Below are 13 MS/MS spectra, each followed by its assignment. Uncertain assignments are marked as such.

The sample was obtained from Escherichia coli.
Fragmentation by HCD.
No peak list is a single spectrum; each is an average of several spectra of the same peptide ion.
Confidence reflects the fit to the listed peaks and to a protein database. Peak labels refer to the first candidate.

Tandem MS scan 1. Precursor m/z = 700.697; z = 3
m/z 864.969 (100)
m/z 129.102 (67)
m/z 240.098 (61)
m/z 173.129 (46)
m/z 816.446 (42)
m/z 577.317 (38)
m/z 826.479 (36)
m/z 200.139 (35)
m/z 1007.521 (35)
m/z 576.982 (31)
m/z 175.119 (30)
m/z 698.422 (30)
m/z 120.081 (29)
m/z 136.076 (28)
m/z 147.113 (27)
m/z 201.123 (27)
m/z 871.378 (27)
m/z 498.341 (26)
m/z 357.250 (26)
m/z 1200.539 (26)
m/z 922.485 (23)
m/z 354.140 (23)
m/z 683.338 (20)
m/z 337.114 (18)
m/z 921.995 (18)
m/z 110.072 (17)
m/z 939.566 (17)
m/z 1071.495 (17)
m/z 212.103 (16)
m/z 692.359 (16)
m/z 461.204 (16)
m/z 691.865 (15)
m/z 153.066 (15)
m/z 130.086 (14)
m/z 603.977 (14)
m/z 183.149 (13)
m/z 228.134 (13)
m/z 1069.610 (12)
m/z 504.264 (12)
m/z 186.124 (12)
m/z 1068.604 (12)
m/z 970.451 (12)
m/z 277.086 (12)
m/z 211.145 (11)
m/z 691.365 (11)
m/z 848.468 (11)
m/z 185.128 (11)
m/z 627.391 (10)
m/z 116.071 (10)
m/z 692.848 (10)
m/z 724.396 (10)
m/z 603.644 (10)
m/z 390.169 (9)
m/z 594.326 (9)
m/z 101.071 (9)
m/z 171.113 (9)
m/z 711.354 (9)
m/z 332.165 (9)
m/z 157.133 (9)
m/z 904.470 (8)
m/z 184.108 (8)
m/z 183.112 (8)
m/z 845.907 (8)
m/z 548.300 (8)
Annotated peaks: 101.071 imm. Q, 116.071 a1, 120.081 imm. F, 129.102 y1-H2O, 130.086 y1-NH3, 136.076 imm. Y, 147.113 y1, 240.098 b2-H2O, 354.140 b3-H2O, 357.250 y3, 504.264 y9(2+), 576.982 y16(3+), 577.317 y16(3+) iso1, 594.326 PPSAQI internal, 724.396 y6, 816.446 y15(2+), 864.969 y16(2+), 921.995 y17(2+), 922.485 y17(2+) iso1, 1007.521 y9
Match: [Acetyl]-TNNPPSAQIKPGEYGFPLK
Conf.: 0.90
Other contenders: -
Residues whose order the peaks leave open: T1-N2, P5-K10, P11-E13, Y14-F16, P17-L18

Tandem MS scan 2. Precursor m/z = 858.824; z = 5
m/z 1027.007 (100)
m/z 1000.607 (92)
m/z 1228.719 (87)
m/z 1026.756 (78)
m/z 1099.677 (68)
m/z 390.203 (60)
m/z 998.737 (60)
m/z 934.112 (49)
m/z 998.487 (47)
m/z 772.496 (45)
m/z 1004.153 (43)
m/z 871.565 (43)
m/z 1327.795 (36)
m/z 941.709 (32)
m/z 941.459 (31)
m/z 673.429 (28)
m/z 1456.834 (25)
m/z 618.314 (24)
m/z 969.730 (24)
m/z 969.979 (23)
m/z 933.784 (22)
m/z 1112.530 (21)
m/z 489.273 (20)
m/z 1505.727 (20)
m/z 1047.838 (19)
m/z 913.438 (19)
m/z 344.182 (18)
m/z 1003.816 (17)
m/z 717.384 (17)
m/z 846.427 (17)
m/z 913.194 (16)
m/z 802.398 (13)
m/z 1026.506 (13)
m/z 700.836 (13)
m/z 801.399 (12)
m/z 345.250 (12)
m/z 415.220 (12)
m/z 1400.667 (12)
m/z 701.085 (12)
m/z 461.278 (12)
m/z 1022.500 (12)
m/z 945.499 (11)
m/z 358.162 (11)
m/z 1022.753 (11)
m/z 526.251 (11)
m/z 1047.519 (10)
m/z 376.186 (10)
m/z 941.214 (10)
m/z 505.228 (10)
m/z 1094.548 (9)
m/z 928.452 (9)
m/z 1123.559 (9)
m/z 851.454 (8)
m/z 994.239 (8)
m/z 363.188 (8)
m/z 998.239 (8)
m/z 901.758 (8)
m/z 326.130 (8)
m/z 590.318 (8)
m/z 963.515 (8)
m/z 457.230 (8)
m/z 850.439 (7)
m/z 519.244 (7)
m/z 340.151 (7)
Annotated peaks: 363.188 y3, 415.220 b4, 526.251 y4, 801.399 y13(2+), 933.784 y23(3+), 934.112 y23(3+) iso1, 1003.816 y25(3+), 1004.153 y25(3+) iso1, 1047.519 y26(3+), 1047.838 y26(3+) iso1
Match: SVLDILN[Deamidated]SIGHMPLPPYIDRPDEDADRELYQTVYSEK
Conf.: 0.60
Other contenders: -

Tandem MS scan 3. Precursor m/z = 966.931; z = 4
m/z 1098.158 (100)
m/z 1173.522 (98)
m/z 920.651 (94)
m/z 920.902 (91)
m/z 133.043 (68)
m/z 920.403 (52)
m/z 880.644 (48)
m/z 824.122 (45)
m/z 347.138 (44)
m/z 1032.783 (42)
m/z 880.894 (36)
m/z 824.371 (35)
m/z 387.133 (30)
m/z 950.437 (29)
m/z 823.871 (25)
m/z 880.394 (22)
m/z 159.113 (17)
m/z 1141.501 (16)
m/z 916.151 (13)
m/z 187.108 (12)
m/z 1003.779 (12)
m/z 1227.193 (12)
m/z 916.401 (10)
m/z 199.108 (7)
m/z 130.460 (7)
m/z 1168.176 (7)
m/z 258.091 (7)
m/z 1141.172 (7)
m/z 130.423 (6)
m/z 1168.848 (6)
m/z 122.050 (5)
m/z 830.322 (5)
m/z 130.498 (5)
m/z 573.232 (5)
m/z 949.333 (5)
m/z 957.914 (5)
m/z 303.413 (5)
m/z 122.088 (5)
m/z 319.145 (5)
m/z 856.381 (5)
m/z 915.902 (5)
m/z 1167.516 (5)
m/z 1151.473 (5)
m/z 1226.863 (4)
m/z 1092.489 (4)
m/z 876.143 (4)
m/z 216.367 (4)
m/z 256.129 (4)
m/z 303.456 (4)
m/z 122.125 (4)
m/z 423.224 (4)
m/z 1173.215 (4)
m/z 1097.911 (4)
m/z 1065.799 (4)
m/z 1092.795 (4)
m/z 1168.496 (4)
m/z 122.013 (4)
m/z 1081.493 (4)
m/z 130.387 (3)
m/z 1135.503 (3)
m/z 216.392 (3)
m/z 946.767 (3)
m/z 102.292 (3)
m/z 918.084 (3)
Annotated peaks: 133.043 imm. C(cam), 159.113 a2, 187.108 b2, 319.145 a3, 347.138 b3, 387.133 C[Carbamidomethyl]PE internal, 423.224 PEPV internal, 573.232 b5, 856.381 b8, 880.394 y32(4+), 880.644 y32(4+) iso1, 880.894 y32(4+) iso2, 918.084 y25(3+), 920.403 y33(4+), 920.651 y33(4+) iso1, 920.902 y33(4+) iso2, 950.437 y26(3+), 957.914 b17(2+), 1003.779 y27(3+), 1032.783 y28(3+), 1065.799 y29(3+), 1098.158 y30(3+), 1141.172 y31(3+), 1141.501 y31(3+) iso1, 1173.522 b21(2+), 1226.863 y33(3+), 1227.193 y33(3+) iso1
Match: SVC[Carbamidomethyl]PEPVSC[Carbamidomethyl]PSTSC[Carbamidomethyl]RPLSC[Carbamidomethyl]SPGSSASAIC[Carbamidomethyl]RPTC[Carbamidomethyl]PR
Conf.: 0.90
Other contenders: -
Residues whose order the peaks leave open: S1-V2, S11-L17, S18-P21, G22-R35

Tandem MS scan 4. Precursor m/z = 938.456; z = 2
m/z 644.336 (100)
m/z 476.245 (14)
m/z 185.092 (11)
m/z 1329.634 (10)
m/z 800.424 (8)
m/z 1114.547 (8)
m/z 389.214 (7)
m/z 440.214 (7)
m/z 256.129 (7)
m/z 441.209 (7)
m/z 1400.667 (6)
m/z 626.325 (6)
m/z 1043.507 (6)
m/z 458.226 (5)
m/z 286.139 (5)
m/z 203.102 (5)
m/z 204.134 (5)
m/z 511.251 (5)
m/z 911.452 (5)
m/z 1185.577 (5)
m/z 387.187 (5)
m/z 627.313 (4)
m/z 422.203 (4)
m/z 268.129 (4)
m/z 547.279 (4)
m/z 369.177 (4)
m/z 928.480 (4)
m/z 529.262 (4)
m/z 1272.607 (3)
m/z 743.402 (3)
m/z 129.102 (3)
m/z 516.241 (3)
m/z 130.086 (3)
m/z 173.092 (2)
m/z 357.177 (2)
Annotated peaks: 129.102 y1-H2O, 130.086 y1-NH3, 173.092 TA internal, 185.092 b2-H2O, 203.102 b2, 204.134 y2, 256.129 PAS internal, 286.139 b3-H2O, 387.187 b4-H2O, 389.214 y4, 441.209 PASGQ internal, 458.226 b5-H2O, 529.262 b6-H2O, 547.279 b6, 626.325 y7-H2O, 627.313 y7-NH3, 644.336 y7, 743.402 y8, 800.424 y9, 911.452 y10-NH3, 928.480 y10, 1043.507 y11, 1114.547 y12, 1185.577 y13, 1272.607 y14, 1329.634 b15, 1400.667 b16
Match: TTTTAAGSAADQGVPASGQGK
Conf.: 0.99
Other contenders: -
Residues whose order the peaks leave open: T3-A6, G18-Q19, G20-K21

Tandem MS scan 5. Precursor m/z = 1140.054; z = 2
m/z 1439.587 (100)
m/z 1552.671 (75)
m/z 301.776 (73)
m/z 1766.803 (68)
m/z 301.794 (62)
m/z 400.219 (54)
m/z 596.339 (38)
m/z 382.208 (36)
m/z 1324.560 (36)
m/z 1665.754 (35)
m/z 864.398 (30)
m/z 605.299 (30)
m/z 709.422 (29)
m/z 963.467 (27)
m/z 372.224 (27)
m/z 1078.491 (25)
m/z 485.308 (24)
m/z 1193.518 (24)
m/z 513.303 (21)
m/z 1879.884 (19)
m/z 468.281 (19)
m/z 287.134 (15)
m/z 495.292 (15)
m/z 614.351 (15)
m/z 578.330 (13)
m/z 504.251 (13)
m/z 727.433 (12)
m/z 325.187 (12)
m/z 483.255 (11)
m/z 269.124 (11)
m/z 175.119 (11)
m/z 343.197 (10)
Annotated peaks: 175.119 y1, 343.197 GAIT internal, 372.224 a5, 382.208 b5-H2O, 400.219 b5, 485.308 a6, 495.292 b6-H2O, 504.251 y4, 513.303 b6, 596.339 b7-H2O, 605.299 y5, 614.351 b7, 709.422 b8-H2O, 727.433 b8, 864.398 y7, 963.467 y8, 1078.491 y9, 1193.518 y10, 1324.560 y11, 1439.587 y12, 1552.671 y13, 1665.754 y14, 1766.803 y15, 1879.884 y16
Match: TGIGAITLIDMDDVC[Carbamidomethyl]VTNTNR
Conf.: 0.99
Other contenders: -
Residues whose order the peaks leave open: T1-A5, C15-V16, N18-N20

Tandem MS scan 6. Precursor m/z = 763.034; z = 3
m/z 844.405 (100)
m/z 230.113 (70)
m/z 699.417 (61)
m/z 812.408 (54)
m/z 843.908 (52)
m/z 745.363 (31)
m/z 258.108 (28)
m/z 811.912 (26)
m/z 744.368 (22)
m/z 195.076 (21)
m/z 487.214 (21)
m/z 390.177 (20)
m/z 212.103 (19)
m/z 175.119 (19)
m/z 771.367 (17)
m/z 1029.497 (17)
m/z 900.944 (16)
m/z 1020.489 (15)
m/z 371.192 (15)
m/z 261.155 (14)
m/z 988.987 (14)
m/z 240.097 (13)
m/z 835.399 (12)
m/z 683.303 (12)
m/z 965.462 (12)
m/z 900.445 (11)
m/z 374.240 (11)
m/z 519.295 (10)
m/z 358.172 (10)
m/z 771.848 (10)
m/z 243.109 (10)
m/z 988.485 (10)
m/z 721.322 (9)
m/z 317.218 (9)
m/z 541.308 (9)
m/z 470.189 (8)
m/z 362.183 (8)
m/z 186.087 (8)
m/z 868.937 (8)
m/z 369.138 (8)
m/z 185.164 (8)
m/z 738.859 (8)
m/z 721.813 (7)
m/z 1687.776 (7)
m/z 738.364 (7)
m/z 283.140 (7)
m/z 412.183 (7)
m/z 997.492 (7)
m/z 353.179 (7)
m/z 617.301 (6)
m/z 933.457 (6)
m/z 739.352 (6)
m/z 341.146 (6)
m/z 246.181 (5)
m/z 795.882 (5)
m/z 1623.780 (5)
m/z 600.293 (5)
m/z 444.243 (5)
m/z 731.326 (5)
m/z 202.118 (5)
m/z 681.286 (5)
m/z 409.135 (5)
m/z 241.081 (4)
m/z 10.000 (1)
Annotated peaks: 202.118 a2, 212.103 b2-H2O, 230.113 b2, 240.097 QE-H2O internal, 246.181 y2, 258.108 QE internal, 317.218 y3, 341.146 b3-NH3, 353.179 QEI-H2O internal, 358.172 b3, 371.192 QEI internal, 470.189 b4-NH3, 487.214 b4, 541.308 y5, 600.293 b5, 738.364 y13(2+), 738.859 y13(2+) iso1, 739.352 y13(2+) iso2, 795.882 y14(2+), 812.408 y15-CH4SO(2+), 835.399 y15-H2O(2+), 844.405 y15(2+), 868.937 y16-CH4SO(2+), 900.944 y16(2+), 933.457 y17-CH4SO(2+), 965.462 y17(2+), 997.492 y18-CH4SO(2+), 1020.489 y18-H2O(2+), 1029.497 y18(2+), 1623.780 y15-CH4SO, 1687.776 y15
Match: TQQEIPN[Deamidated]AETM[Oxidation]KQTESHAVK
Conf.: 0.85
Other contenders: -
Residues whose order the peaks leave open: T1-Q2, A8-E15, S16-H17, V19-K20

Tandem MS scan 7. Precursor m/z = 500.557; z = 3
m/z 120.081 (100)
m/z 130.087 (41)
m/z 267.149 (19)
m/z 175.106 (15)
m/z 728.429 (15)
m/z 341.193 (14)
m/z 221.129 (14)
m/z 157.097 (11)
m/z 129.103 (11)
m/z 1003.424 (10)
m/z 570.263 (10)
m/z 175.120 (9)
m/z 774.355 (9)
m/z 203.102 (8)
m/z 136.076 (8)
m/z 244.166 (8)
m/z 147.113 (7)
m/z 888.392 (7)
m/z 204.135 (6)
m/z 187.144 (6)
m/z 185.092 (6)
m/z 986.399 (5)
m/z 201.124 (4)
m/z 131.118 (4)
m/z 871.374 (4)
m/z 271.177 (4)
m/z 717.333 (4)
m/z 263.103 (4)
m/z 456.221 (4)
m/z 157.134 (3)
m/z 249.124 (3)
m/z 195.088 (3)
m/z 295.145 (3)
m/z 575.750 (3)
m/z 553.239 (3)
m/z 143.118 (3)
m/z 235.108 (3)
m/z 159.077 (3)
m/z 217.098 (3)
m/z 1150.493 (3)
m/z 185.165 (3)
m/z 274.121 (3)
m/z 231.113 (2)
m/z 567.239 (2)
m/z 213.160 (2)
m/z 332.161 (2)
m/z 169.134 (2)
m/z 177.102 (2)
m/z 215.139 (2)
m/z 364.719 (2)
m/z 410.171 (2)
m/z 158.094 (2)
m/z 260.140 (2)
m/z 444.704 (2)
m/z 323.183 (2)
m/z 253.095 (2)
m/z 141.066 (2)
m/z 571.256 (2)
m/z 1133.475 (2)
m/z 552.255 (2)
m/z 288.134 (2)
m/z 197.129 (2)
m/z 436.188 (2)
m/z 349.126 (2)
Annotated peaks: 120.081 imm. F, 129.103 y1-H2O, 130.087 y1-NH3, 147.113 y1, 175.106 a2, 185.092 b2-H2O, 195.088 HG internal, 203.102 b2, 204.135 y2, 221.129 TF-CO internal, 231.113 TF-H2O internal, 235.108 FD-CO internal, 249.124 TF internal, 253.095 DH internal, 263.103 FD internal, 267.149 FF-CO internal, 295.145 FF internal, 323.183 y3-H2O, 332.161 b3-H2O, 341.193 y3, 410.171 FFD internal, 436.188 y8-NH3(2+), 444.704 y8(2+), 456.221 y4, 552.255 y5-H2O, 553.239 y5-NH3, 567.239 y10-NH3(2+), 570.263 y5, 575.750 y10(2+), 717.333 y6, 774.355 y7, 871.374 y8-NH3, 888.392 y8, 986.399 y9-NH3, 1003.424 y9, 1133.475 y10-NH3, 1150.493 y10
Match: TTFFDNGFNDHGK
Conf.: 0.99
Other contenders: -
Residues whose order the peaks leave open: none

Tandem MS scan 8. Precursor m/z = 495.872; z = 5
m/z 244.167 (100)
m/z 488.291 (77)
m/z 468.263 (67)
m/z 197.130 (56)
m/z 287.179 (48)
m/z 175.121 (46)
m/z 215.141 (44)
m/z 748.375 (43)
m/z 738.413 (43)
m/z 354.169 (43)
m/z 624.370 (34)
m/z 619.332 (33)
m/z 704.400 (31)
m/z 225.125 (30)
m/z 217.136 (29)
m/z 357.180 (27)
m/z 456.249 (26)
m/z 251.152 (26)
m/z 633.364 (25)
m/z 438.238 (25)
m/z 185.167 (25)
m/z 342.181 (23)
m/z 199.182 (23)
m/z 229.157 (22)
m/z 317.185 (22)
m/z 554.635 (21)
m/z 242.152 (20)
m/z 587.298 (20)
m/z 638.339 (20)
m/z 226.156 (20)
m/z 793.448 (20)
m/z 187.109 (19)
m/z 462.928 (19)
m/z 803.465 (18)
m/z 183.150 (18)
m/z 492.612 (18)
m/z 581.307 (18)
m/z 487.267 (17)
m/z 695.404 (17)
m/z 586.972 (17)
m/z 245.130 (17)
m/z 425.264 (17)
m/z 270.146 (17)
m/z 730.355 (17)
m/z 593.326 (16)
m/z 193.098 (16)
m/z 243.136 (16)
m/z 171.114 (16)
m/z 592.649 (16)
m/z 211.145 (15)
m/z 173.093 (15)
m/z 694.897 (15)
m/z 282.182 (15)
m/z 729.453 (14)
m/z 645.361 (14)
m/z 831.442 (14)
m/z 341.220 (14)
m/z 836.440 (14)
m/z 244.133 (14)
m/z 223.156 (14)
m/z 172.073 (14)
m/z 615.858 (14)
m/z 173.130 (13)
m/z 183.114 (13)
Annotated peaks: 175.121 y1, 270.146 b3-H2O, 317.185 y5(2+), 341.220 LIN internal, 357.180 b4-H2O, 425.264 y3, 456.249 b5-H2O, 492.612 y14(3+), 554.635 y16(3+), 592.649 y17(3+), 615.858 y11(2+), 633.364 y5, 694.897 y13(2+), 695.404 y13(2+) iso1, 704.400 y6, 738.413 y14(2+), 803.465 y7, 831.442 y16(2+)
Match: SSISVLINGESGTGKELVAHALHR
Conf.: 0.90
Other contenders: -
Residues whose order the peaks leave open: S1-I7, G9-E10, G12-T13, G14-L17, H20-A21, L22-H23

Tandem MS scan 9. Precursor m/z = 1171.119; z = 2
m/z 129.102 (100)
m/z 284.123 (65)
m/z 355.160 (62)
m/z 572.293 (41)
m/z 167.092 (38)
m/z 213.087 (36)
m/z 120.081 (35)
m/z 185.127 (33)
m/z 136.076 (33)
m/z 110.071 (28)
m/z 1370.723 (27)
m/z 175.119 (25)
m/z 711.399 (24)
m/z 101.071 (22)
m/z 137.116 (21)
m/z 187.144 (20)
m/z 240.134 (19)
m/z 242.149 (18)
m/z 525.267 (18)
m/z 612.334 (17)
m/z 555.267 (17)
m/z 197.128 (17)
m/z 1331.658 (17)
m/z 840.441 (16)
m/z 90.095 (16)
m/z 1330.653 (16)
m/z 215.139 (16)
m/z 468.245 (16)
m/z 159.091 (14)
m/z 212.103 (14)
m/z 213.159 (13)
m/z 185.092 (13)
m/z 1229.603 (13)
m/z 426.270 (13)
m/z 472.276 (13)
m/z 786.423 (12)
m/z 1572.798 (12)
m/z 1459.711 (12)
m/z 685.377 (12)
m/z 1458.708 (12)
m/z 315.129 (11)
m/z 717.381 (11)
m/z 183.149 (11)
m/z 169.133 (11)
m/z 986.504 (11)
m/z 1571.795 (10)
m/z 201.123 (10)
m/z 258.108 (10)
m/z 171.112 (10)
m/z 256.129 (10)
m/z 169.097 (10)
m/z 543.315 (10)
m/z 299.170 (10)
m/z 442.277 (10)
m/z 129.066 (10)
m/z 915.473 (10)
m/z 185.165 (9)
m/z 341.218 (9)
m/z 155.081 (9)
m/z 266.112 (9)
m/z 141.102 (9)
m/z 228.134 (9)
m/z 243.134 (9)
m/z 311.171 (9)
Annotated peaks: 101.071 imm. Q, 159.091 imm. W, 175.119 y1, 187.144 a2, 197.128 b2-H2O, 215.139 b2, 299.170 ANL internal, 315.129 EAN internal, 341.218 NLL internal, 472.276 b4, 543.315 b5, 555.267 y4-NH3, 572.293 y4, 685.377 y5, 786.423 y6, 915.473 y7, 986.504 y8, 1229.603 y10, 1330.653 y11, 1331.658 y11 iso1, 1458.708 y12, 1459.711 y12 iso1, 1571.795 y13, 1572.798 y13 iso1
Match: TLKEANLLQTGWAETLPNWR
Conf.: 0.99
Other contenders: -
Residues whose order the peaks leave open: T1-L2, K3-E4, N6-L7, G11-W12, P17-W19

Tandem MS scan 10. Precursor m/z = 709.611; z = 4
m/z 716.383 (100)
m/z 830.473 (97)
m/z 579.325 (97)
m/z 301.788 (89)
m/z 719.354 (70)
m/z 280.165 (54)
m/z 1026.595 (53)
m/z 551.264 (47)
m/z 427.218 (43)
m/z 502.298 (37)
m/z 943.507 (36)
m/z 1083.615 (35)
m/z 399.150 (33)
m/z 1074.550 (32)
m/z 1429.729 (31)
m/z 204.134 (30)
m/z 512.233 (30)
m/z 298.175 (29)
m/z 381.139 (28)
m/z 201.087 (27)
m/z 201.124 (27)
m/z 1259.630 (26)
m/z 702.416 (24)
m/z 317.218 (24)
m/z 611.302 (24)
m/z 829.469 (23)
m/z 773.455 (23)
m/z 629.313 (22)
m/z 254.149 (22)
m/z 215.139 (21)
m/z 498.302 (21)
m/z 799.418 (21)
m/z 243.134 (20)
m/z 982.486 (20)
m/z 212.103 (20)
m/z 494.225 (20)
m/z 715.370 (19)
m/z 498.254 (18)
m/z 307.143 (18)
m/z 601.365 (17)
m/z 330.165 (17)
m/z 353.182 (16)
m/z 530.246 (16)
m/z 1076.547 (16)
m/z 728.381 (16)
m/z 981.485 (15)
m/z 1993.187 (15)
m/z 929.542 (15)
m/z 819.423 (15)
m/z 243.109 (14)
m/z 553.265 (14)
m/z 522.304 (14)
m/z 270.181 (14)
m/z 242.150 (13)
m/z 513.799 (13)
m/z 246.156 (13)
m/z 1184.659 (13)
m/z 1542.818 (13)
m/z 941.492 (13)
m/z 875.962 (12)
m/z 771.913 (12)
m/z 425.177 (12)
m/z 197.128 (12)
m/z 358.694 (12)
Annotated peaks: 242.150 AIG internal, 246.156 y2, 280.165 PSI-H2O internal, 298.175 PSI internal, 330.165 SIE internal, 353.182 b4-H2O, 358.694 y6(2+), 427.218 PSIE internal, 498.254 PSIEA internal, 522.304 y4, 579.325 y5, 715.370 y13(2+), 716.383 y6, 771.913 y14(2+), 829.469 y7, 875.962 y16(2+), 943.507 y8, 1074.550 y9, 1076.547 y21(2+), 1259.630 y11, 1429.729 y13, 1542.818 y14
Match: SVPSIEAGN[Deamidated]AASHAIGLGQMNLHGYLAR
Conf.: 0.90
Other contenders: -
Residues whose order the peaks leave open: S1-A7, G8-S12, H13-A14, G16-L17, G18-Q19, Y25-L26, A27-R28

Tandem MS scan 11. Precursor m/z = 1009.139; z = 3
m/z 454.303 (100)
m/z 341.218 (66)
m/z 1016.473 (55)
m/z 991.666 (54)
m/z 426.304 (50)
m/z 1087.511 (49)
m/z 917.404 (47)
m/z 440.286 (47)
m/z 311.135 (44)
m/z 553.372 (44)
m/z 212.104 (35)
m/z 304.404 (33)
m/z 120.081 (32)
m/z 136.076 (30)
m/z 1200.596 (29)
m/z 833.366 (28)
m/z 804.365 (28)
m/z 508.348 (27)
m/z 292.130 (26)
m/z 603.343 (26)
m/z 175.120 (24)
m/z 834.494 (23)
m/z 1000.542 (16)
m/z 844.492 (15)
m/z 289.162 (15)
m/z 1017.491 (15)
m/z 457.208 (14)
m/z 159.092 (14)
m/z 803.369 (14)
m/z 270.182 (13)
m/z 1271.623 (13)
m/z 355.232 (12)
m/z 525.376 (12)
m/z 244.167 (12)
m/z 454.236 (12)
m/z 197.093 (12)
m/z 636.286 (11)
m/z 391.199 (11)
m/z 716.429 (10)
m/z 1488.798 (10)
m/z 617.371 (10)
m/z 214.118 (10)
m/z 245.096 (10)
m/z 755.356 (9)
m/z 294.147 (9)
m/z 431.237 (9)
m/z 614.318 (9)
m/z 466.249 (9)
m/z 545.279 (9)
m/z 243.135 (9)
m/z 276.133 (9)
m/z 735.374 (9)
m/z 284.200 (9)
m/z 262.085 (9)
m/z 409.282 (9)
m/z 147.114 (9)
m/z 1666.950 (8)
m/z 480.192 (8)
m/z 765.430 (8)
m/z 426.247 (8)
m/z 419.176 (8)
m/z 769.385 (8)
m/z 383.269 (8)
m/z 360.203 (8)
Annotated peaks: 120.081 imm. F, 159.092 imm. W, 175.120 y1, 270.182 AVV internal, 284.200 LAV internal, 289.162 y3, 355.232 ALAV internal, 360.203 y4, 419.176 b4, 431.237 y5, 480.192 NM[Oxidation]FA internal, 545.279 y6, 803.369 y8, 833.366 b8, 917.404 y9, 1016.473 y10, 1017.491 y10 iso1, 1087.511 y11, 1200.596 y12, 1271.623 y13
Match: TTTDPM[Oxidation]AVVDWINM[Oxidation]FALAVNEENAAGGR
Conf.: 0.90
Other contenders: -
Residues whose order the peaks leave open: T1-D4, P5-V8, V9-F15

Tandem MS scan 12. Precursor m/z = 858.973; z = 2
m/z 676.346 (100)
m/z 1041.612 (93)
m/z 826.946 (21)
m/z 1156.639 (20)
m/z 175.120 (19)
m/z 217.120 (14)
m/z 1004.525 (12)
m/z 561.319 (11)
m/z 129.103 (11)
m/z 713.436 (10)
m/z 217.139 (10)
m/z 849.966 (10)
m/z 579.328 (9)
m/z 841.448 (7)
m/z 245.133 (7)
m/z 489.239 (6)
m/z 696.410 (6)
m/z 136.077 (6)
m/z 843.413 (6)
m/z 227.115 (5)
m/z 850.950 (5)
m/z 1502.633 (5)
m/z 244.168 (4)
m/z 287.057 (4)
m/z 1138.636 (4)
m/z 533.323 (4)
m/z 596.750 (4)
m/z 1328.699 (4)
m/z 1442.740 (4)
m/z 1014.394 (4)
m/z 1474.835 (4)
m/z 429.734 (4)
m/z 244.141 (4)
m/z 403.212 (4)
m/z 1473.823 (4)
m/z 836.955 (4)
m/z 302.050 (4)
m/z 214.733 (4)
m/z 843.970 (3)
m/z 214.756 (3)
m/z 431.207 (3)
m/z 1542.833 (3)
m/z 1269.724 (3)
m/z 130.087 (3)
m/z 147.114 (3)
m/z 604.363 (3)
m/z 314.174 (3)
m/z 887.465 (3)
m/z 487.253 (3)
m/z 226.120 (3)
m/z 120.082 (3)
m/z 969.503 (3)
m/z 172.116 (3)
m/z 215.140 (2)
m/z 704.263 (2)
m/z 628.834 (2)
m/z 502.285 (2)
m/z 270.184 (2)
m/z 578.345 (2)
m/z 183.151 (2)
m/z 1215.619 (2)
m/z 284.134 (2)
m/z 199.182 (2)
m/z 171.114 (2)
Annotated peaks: 120.082 imm. F, 171.114 AV internal, 175.120 y1, 227.115 b2-NH3, 244.141 b2, 284.134 b3-NH3, 431.207 b4-NH3, 533.323 a5, 561.319 b5, 676.346 b6, 696.410 y6-NH3, 713.436 y6, 849.966 precursor-H2O(2+), 1004.525 b10, 1041.612 y10, 1138.636 y11-H2O, 1156.639 y11, 1269.724 y12, 1473.823 y14, 1474.835 y14 iso1, 1542.833 b15
Match: SRGFIN[Deamidated]GTAVPLSQLR
Conf.: 0.90
Other contenders: -
Residues whose order the peaks leave open: S1-R2, G3-F4, G7-V10, P11-L15

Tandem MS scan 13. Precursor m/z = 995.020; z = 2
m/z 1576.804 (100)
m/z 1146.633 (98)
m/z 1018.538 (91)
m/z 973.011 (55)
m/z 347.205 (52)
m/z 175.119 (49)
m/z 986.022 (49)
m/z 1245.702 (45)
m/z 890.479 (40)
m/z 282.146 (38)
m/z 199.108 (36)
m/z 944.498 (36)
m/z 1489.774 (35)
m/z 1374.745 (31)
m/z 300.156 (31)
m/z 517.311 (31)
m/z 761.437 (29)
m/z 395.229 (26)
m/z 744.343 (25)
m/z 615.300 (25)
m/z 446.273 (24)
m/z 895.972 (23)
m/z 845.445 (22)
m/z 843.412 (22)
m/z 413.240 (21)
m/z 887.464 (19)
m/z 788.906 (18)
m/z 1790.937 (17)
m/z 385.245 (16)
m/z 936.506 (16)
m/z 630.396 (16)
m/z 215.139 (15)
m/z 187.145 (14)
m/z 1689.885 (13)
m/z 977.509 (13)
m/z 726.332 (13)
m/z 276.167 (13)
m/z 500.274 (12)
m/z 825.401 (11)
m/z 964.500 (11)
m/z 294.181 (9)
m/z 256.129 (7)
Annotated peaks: 175.119 y1, 187.145 TI-CO internal, 199.108 b2, 215.139 TI internal, 276.167 y2, 282.146 b3-H2O, 300.156 b3, 347.205 y3, 385.245 a4, 395.229 b4-H2O, 413.240 b4, 446.273 y4, 500.274 b5, 517.311 y5, 615.300 b6, 630.396 y6, 726.332 b7-H2O, 744.343 b7, 761.437 y7, 788.906 y14(2+), 825.401 b8-H2O, 843.412 b8, 845.445 y15(2+), 887.464 y16-NH3(2+), 890.479 y8, 895.972 y16(2+), 944.498 y17(2+), 986.022 precursor-H2O(2+), 1018.538 y9, 1146.633 y10, 1245.702 y11, 1374.745 y12, 1489.774 y13, 1576.804 y14, 1689.885 y15, 1790.937 y16
Match: TPTISDEVKQEMLAVATR
Conf.: 0.99
Other contenders: -
Residues whose order the peaks leave open: none